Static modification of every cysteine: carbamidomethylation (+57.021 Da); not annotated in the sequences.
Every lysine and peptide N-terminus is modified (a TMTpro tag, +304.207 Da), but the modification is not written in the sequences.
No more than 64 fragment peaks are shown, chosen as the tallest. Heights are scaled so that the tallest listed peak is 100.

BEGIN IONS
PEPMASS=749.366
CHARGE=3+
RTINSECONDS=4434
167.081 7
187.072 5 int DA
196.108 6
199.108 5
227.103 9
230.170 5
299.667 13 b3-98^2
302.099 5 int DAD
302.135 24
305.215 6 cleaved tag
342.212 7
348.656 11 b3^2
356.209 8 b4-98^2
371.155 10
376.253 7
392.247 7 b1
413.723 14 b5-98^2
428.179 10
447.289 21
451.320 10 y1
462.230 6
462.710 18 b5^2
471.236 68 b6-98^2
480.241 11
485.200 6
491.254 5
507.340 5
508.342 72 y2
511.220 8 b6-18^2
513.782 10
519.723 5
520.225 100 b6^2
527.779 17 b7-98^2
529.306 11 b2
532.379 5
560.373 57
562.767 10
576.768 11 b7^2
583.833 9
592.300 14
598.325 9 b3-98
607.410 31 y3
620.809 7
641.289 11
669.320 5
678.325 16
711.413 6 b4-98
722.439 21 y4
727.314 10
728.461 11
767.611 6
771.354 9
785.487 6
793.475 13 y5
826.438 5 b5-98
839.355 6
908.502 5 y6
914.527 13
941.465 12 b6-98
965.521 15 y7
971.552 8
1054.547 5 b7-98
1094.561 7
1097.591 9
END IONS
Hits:
* SHS(+79.97)LDDLQGDADVGK selected as M+1 (strong, 90%)
PTMs: phosphorylation on S3
Formula: C79[13C]14H152N21[15N]4O36P
Monoisotopic mass: 2244.0921 Da
Residues whose order the peaks leave open: L4-D5

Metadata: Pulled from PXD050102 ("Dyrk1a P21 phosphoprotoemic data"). Sample from Mus musculus. Sample details: material: whole brain; time: postnatal day 21; extract: phosphopeptide immunoaffinity enrichment. Protein cleavage by trypsin. Setup: Orbitrap Fusion, HCD.